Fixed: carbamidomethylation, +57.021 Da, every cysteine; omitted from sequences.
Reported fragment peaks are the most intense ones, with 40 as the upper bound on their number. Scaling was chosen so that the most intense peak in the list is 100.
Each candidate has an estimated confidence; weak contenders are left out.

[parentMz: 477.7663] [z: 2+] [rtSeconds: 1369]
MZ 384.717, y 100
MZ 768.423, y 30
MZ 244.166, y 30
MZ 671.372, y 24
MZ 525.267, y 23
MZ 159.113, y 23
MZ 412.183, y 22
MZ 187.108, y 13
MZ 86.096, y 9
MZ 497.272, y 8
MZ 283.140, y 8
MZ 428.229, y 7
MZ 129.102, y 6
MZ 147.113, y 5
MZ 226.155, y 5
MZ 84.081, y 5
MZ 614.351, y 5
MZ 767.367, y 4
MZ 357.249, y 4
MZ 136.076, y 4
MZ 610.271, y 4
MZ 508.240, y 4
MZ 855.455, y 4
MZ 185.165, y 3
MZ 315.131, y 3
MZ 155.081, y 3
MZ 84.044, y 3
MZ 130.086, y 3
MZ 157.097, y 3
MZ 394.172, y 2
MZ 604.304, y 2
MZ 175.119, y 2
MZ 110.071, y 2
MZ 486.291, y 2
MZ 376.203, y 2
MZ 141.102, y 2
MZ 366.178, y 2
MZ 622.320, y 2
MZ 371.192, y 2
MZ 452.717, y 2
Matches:
* VSPGQEIPK	0.99
Mods: none | Chemical formula: C42H71N11O14 | Theoretical neutral mass: 953.5182 Da | Explained intensity: 88% | Bonds covered: 8 of 8 | Source protein: Clp R domain-containing protein (KIW84_025271, A0A9D4YIS2) | Protein's organism: Pisum sativum | Neutral mass: 953.518 Da | Order taken from the database: none
Assignments:
384.72,y7(2+)
768.42,y7
244.17,y2
671.37,y6
525.27,int PGQEI
159.11,a2
412.18,int PGQE
187.11,b2
86.10,immonium L/I
283.14,int PGQ
428.23,y8(2+)
129.10,y1-H2O
147.11,y1
226.16,y2-H2O
84.08,immonium K-NH3
614.35,y5
357.25,y3
855.46,y8
315.13,int GQE
155.08,int PG
84.04,immonium E-H2O
130.09,y1-NH3
486.29,y4
376.20,y7-NH3(2+)
622.32,int PGQEIP
371.19,int QEI

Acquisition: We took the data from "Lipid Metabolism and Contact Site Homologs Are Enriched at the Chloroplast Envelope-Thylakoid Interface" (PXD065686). The sample was taken from Lathyrus oleraceus. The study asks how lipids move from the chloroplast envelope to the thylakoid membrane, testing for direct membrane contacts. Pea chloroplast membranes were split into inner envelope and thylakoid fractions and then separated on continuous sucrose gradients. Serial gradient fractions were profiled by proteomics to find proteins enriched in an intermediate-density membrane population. Recorded for this sample: material: chloroplast membrane fraction; extract: sucrose gradient membrane fraction, in-gel tryptic digest. The peptides result from digestion with trypsin. Data acquired on Orbitrap Eclipse.